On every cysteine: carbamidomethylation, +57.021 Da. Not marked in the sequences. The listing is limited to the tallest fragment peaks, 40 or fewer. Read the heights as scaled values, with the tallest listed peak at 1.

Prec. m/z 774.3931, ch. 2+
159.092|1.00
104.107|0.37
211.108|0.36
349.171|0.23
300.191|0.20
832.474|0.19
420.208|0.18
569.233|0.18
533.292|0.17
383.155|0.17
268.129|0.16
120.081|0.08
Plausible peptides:
* LN[Ammonia-loss]GDWFSIVLASDK, probability 75%
Measured neutral mass: 1546.772 Da
Peak annotations: 120.081 (imm(F)); 159.092 (imm(W)); 211.108 (b2); 268.129 (b3); 300.191 (int SIV); 349.171 (y3); 383.155 (b4); 420.208 (y4); 533.292 (y5); 569.233 (b5); 832.474 (y8)

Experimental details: Biological source: Rattus norvegicus. Cleaved with trypsin.